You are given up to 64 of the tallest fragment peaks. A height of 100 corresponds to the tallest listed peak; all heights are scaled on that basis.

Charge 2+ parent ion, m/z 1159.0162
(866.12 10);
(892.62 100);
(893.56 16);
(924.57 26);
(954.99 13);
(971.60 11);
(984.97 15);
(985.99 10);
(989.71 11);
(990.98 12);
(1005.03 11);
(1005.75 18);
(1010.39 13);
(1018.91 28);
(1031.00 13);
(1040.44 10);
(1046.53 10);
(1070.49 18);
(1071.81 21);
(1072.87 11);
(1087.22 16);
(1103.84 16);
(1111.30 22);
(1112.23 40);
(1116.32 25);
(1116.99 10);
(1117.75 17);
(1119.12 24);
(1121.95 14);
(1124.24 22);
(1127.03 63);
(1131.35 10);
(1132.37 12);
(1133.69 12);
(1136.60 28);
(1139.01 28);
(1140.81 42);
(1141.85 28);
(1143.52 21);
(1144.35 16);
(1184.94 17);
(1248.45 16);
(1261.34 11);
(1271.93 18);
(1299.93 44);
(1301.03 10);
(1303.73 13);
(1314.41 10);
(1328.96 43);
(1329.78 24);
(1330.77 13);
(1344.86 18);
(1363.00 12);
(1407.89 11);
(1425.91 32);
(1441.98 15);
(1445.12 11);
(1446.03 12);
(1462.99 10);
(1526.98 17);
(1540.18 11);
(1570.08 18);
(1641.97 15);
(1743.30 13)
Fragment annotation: [(892.62, "y8"), (1005.75, "y9 +I"), (1299.93, "y11 +FM[Oxidation]"), (1526.98, "y13 +NI"), (1641.97, "y14 +D"), (1425.91, "b12"), (1407.89, "b12-H2O"), (893.56, "y8 iso1"), (1301.03, "y11 iso1")]
Sequence: WGM[Oxidation]GEVDNIFM[Oxidation]IPGYDVEGR
ID confidence: 90%
Chemical formula: C102H149N25O33S2; Precursor error: -0.5 ppm; Share of listed intensity explained: 21%; Bond coverage: 5 of 19; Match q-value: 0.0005; Residues the ladder does not order: W1-V6, N8-I9, F10-M11, P13-R20

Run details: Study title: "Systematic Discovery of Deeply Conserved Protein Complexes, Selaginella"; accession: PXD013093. The specimen is from Selaginella moellendorffii. Sample conditions: run type: fraction series; material: green tissue; extract: native protein extract, size exclusion chromatography; fraction: SEC fraction 06. Cleaved with trypsin. The instrument was Orbitrap Fusion Lumos. Fragment m/z values are accurate only to about 0.5.